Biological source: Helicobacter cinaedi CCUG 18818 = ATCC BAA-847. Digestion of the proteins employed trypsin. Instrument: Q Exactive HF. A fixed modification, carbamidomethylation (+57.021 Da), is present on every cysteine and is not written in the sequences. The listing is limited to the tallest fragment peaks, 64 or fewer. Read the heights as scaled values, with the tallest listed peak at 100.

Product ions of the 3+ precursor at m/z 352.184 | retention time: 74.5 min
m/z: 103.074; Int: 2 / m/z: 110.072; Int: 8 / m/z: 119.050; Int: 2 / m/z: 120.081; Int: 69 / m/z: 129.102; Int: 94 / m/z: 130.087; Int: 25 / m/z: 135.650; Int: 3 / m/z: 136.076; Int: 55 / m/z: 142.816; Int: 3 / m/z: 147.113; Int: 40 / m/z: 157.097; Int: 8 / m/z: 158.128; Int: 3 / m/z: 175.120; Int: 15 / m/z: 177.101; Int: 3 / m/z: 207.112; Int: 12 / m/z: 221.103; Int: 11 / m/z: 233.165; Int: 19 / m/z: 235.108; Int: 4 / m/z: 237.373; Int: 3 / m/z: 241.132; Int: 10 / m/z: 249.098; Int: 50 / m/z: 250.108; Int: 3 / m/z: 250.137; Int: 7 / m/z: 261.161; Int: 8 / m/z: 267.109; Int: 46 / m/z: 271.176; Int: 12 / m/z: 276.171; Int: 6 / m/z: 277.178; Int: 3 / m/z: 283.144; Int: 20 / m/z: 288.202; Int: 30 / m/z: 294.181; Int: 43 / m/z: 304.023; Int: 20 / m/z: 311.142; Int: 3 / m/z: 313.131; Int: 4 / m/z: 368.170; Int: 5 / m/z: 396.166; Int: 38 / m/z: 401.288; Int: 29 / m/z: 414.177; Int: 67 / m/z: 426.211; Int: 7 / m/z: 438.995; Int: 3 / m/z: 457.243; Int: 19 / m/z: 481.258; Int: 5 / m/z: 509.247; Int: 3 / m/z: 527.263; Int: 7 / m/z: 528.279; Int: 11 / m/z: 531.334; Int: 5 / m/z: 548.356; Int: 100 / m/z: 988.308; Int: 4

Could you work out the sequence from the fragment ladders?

Neutral precursor mass: 1053.530 Da, from m/z 352.184 at charge 3+.

The y ladder begins at 19.018 (water plus a proton) and is read from the C-terminus:
y1 147.113: +128.095 = K
y2 294.181: +147.068 = F
y3 457.243: +163.062 = Y
y4 528.279: +71.036 = A
Whole peptide (MH+) minus the last y ion: 526.26 = unidentified residues

Start at 1.007 (a proton) and follow the b series from the N-terminus:
b2 267.109: +266.102 = a gap that may be E + H (this step gives no order)
b3 414.177: +147.068 = F
b4 527.263: +113.086 = L/I

Putting the steps together: [266.102]FLAYFK. This is not a full sequence. Leu and Ile weigh the same, so both are written L.

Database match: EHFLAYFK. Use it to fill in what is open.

266.102 = EH (calculated 266.102)
Its calculated mass is 1053.528 Da, and the precursor gives 1053.530.

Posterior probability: 0.99
Peak labels: 110.072 immonium H; 120.081 immonium F; 129.102 y1-H2O+; 130.087 y1-NH3+; 136.076 immonium Y; 147.113 y1+; 207.112 int(AY-CO); 233.165 int(FL-CO); 235.108 int(AY); 249.098 b2-H2O+; 261.161 int(FL); 267.109 b2+; 276.171 y2-H2O+; 283.144 int(YF-CO); 294.181 y2+; 311.142 int(YF); 396.166 b3-H2O+; 414.177 b3+; 457.243 y3+; 509.247 b4-H2O+; 527.263 b4+; 528.279 y4+